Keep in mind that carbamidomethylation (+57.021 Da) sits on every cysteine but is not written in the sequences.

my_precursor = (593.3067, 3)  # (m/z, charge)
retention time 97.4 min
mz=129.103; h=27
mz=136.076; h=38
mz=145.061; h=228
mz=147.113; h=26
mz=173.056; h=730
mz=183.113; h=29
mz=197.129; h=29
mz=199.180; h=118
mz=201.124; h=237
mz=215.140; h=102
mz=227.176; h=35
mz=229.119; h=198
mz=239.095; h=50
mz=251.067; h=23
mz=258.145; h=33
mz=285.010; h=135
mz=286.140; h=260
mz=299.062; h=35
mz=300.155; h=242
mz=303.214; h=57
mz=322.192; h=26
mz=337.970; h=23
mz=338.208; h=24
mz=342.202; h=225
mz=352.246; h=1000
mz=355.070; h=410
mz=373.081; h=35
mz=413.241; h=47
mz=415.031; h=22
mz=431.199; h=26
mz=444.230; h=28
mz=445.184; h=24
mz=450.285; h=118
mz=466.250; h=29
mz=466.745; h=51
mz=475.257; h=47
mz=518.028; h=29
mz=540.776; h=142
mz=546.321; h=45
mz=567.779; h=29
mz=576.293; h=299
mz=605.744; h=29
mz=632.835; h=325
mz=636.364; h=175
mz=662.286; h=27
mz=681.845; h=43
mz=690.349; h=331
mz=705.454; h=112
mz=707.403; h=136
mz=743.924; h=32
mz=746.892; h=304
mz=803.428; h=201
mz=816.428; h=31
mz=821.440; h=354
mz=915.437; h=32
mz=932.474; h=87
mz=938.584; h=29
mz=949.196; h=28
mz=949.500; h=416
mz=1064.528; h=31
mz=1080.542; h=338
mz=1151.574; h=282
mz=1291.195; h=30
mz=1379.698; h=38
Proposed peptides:
* [+43.0058]-ELLDLAMQNAWFRK - almost certain
Modifications: carbamylation on the N-terminus | Matched intensity: 72% | Protein match: ATP-dependent RNA helicase DDX42 (DDX42, Q86XP3) | Protein positions: 627-640 | Taxon: Homo sapiens | Observed mass: 1776.898 Da
Labelled peaks:
ion	m/z
b1	173.056
y7	949.500
y6	821.440
y8	1080.542
y11^2	690.349
y10^2	632.835
y12^2	746.892
y9^2	576.293
y9	1151.574
b2	286.140
internal DLA	300.155
internal LD-CO	201.124
a1	145.061
internal LLD	342.202
y13^2	803.428
internal LD	229.119
y4	636.364
y8^2	540.776
y5	707.403
y3	450.285
internal LL-CO	199.180
y7-NH3	932.474
y2	303.214
y7-NH3^2	466.745
internal LDLA	413.241
y7^2	475.257
y11-NH3^2	681.845
y11	1379.698
internal LL	227.176
a2	258.145
y9-NH3^2	567.779
internal LAMQ	444.230
y1-H2O	129.103
y1	147.113
internal DLAM	431.199
internal AMQN	445.184

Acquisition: The sample material stems from Homo sapiens. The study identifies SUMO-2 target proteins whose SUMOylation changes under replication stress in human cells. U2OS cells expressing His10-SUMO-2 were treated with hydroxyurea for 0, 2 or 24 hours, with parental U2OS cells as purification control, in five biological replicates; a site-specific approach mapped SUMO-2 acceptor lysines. Recorded for this sample: strain: U2OS; treatment: hydroxyurea; time: 24 h; extract: His10-SUMO-2 conjugate purification (denaturing). Digestion of the proteins employed trypsin. Ion dissociation was performed by HCD.